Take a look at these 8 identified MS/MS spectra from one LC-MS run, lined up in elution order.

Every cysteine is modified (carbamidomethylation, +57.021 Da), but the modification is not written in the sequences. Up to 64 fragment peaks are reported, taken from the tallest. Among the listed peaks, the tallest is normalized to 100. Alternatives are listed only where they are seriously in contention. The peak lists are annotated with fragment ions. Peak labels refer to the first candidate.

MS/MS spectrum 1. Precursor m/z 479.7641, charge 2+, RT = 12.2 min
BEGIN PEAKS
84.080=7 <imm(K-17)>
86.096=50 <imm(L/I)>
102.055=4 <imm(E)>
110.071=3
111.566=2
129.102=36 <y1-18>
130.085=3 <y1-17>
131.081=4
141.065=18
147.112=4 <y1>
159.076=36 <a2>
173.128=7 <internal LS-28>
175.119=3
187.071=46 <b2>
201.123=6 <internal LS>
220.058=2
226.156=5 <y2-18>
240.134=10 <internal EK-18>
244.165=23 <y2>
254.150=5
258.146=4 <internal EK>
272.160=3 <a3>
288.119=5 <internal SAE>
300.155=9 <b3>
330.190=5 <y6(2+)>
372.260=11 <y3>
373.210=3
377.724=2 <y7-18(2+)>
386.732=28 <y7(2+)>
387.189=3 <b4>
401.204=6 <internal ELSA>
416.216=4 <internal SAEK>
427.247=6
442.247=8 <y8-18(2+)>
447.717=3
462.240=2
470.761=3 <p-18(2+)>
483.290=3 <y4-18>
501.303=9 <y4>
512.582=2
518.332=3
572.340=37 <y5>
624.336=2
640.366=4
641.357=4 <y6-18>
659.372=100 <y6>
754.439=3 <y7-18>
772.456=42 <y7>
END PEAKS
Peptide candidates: {"GELSAEKPK": "confident"}

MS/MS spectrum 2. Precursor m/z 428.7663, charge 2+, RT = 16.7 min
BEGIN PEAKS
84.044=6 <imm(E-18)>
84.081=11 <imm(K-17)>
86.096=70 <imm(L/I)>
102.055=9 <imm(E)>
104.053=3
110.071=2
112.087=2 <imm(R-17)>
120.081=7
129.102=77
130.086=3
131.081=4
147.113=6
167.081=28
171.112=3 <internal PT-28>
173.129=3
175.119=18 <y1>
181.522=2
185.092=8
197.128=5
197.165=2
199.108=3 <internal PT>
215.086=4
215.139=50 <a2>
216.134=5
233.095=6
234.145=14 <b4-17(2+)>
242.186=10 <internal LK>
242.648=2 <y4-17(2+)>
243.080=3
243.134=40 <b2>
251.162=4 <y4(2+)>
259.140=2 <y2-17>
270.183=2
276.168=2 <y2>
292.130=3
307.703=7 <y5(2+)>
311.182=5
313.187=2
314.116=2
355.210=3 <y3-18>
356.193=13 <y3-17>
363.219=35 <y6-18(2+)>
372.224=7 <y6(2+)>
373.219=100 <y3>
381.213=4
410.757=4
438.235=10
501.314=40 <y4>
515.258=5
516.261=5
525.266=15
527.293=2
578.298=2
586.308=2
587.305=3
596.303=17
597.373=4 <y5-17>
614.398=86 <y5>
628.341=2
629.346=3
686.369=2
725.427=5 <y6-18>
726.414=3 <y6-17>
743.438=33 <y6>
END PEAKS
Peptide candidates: {"LELKPTR": "confident"}

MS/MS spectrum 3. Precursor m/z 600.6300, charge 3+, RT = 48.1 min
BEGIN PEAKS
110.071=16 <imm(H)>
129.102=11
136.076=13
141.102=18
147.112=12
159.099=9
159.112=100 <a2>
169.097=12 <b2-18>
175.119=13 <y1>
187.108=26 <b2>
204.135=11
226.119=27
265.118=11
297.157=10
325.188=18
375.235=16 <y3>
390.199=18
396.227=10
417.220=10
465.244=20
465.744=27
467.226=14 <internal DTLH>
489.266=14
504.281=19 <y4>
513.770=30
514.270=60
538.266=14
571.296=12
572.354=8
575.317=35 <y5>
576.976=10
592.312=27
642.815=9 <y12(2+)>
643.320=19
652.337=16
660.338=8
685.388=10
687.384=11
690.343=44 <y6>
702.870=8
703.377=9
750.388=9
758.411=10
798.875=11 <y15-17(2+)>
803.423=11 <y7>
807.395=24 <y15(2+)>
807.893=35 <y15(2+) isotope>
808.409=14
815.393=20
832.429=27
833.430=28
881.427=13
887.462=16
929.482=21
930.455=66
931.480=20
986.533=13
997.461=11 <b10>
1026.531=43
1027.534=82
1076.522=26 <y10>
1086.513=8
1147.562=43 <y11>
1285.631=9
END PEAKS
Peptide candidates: {"SVDTLHAGSELDAETVR": "confident"}

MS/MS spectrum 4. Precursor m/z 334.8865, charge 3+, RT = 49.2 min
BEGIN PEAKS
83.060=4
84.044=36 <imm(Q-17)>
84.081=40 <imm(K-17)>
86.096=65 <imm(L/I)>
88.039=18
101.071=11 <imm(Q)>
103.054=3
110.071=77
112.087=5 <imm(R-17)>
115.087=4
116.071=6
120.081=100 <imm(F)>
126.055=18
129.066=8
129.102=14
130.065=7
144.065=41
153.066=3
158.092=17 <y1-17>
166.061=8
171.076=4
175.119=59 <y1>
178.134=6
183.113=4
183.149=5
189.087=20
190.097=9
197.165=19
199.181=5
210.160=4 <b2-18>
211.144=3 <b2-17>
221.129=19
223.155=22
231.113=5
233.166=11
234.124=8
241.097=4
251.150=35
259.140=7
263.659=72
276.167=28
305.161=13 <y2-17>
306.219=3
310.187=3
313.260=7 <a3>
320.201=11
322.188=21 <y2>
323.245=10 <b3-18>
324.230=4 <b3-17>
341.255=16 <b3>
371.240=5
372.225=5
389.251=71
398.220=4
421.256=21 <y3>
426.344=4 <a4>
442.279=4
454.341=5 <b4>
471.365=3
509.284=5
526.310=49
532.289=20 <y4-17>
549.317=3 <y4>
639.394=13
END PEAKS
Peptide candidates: {"KVLLQVFR": "confident"}

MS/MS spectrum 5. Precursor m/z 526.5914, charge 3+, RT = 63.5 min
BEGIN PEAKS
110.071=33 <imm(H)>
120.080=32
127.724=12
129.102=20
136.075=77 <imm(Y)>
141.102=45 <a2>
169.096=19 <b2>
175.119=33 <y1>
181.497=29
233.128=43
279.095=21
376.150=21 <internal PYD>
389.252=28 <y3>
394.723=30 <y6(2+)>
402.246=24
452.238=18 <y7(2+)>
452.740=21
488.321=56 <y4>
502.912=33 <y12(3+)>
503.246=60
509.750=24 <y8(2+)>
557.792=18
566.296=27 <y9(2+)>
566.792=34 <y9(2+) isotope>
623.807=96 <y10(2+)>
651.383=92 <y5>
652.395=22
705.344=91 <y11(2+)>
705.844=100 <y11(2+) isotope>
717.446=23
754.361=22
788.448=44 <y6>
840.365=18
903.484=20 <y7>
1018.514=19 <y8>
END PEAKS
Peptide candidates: {"APYDLDDHYVTLR": "confident"}

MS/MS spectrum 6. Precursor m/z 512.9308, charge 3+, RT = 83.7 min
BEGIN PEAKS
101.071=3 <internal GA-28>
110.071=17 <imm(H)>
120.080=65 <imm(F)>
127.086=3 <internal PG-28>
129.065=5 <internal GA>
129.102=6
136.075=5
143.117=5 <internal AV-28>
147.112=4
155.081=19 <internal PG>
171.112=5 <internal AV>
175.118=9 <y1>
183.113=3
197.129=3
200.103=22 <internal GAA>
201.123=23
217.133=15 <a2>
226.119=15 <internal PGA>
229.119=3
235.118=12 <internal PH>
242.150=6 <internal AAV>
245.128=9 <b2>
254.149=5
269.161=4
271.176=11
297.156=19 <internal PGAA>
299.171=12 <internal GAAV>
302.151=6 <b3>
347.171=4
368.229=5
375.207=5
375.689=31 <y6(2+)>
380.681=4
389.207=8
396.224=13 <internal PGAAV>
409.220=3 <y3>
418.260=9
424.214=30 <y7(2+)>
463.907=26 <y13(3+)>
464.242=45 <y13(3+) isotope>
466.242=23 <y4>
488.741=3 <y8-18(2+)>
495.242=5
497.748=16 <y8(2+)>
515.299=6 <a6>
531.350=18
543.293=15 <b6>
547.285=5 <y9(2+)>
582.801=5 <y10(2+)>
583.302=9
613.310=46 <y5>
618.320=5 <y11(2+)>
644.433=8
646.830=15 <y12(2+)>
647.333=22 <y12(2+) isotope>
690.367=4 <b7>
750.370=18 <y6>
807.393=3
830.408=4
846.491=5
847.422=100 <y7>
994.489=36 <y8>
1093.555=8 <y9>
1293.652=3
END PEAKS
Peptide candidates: {"FPGAAVFPHFGSFR": "confident"}

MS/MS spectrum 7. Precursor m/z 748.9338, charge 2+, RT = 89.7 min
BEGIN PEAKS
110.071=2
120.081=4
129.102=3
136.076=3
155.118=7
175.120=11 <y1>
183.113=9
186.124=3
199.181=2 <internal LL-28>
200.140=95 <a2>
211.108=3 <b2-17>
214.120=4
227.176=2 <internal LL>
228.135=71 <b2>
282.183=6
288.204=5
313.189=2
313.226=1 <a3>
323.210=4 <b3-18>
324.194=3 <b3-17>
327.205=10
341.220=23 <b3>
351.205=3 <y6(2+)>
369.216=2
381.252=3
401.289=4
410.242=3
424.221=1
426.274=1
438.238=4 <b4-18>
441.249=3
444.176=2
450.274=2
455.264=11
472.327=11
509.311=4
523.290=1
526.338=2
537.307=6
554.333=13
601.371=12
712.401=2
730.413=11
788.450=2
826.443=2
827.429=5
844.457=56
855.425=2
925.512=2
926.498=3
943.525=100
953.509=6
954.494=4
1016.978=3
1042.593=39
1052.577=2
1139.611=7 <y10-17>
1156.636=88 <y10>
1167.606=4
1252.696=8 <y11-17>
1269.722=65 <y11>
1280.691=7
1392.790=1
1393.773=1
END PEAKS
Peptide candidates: {"NLLDALRPETKAR": "probable"}
Apparently also in the isolation window: NILNVVNEEALLR, 2+, precursor 748.92. Ions: y2 288.204, y3 401.289, b4 455.264, y4 472.327, b5 554.333, y5 601.371, y6 730.413, y7 844.457, y8 943.525, y9 1042.593

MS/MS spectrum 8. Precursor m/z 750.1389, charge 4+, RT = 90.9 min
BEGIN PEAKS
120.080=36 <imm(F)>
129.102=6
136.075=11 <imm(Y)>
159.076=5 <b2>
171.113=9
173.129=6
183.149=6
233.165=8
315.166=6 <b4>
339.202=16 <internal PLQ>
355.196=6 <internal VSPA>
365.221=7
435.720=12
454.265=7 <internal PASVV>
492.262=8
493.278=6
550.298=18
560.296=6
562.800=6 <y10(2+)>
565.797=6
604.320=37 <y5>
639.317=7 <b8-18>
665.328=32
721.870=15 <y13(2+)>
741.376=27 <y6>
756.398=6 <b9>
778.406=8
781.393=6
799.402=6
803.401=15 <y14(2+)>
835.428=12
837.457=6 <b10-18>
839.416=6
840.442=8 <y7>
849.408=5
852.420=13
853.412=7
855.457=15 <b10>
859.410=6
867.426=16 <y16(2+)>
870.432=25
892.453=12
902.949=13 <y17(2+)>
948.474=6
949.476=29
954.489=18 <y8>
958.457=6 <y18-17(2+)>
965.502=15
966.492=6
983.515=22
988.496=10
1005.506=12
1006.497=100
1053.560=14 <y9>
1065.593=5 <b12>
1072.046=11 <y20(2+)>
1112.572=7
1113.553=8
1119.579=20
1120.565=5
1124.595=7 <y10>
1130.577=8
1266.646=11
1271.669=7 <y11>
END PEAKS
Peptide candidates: {"SAGVSPASVVPLQAGAYGNFAVNVHPNFAR": "confident"}

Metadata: Sample: Toxoplasma gondii ME49. The sample: strain: ME49; extract: in-gel tryptic digest. Protease for the digest: trypsin. Data acquired on Orbitrap Eclipse.